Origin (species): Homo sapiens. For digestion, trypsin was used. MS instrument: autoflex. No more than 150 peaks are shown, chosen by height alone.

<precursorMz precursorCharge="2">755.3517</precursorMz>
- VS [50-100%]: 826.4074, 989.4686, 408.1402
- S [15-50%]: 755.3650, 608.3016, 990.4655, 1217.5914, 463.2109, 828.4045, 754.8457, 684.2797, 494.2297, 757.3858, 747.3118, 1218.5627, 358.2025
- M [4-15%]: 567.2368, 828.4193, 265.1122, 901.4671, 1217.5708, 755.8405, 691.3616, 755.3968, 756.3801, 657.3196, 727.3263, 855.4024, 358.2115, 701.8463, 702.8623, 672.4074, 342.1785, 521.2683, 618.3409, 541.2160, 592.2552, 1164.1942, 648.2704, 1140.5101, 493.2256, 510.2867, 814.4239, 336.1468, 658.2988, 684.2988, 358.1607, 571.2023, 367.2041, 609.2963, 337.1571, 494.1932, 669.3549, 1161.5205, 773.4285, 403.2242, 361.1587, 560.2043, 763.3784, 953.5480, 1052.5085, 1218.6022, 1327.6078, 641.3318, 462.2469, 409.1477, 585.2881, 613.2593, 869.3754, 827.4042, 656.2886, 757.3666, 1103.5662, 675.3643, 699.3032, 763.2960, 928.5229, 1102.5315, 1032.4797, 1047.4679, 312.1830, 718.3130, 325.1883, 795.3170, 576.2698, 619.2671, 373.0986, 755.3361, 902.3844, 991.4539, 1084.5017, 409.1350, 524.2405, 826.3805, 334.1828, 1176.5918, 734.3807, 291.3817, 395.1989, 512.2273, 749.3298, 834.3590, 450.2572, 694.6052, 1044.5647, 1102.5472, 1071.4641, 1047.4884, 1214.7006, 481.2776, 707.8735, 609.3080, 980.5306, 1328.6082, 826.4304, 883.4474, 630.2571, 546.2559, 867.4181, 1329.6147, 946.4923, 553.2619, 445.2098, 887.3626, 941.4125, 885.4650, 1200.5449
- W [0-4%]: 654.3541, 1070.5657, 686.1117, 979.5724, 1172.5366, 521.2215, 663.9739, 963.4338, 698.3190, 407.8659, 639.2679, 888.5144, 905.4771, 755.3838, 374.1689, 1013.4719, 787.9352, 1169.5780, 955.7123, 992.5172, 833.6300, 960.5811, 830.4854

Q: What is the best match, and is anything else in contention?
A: {"YEDLYAFSYNPK": 0.99}

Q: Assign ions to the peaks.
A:
- a2+, 265.1122
- internal EDL, 358.1607
- y3+, 358.2115
- b3+, 408.1402
- b3+ M+1, 409.1477
- a4+, 493.2256
- b4+, 521.2215
- y4+, 521.2683
- y5+, 608.3016
- y10++, 609.2963
- y5+ M+1, 609.3080
- a5+, 656.2886
- b5+, 684.2797
- y7+, 826.4074
- y7+ M+1, 827.4042
- b7+, 902.3844
- y8+, 989.4686
- y8+ M+1, 990.4655
- y9+, 1102.5472
- y10-NH3+, 1200.5449
- y10+, 1217.5914
- y10+ M+1, 1218.6022